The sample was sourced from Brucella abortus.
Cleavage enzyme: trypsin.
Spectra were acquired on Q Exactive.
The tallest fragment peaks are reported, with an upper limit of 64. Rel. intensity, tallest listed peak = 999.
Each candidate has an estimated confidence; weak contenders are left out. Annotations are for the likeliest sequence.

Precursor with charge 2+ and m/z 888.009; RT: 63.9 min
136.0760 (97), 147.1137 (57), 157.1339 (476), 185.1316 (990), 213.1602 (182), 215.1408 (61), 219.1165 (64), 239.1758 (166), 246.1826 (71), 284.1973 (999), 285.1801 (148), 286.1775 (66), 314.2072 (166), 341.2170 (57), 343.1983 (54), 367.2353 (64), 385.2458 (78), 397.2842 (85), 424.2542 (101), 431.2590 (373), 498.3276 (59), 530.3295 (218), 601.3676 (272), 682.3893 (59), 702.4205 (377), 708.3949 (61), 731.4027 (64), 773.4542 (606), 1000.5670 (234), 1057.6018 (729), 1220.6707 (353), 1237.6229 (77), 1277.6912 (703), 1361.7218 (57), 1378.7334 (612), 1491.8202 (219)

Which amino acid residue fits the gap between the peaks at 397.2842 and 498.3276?
The gap equals 101.0434 and corresponds to threonine (T), which has a residue mass of 101.0477.

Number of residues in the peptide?
18 residues long.

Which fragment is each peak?
- b3+, 284.20
- b2+, 185.13
- y11+, 1057.60
- y13+, 1277.69
- y14+, 1378.73
- y8+, 773.45
- a2+, 157.13
- y7+, 702.42
- y4+, 431.26
- y12+, 1220.67
- y6+, 601.37
- y10+, 1000.57
- y15+, 1491.82
- y5+, 530.33
- int IV, 213.16
- int VLT, 314.21
- Y immonium, 136.08
- b4+, 397.28
- y2+, 246.18
- int IAT, 286.18
- int LT, 215.14
- b5+, 498.33
- y1+, 147.11
- y14-NH3+, 1361.72
- int ATAV, 343.20

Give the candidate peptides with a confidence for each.
1. AIVLTGYGNIATAVNAVK	99%

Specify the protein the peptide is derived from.
DNA-binding response regulator (BruAb1_0134, Q57FN7), residues 90 to 107.

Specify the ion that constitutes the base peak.
That peak, m/z 284.1973, is b3+: the first 3 residues (AIV), charge 1+.

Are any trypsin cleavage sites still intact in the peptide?
No missed sites.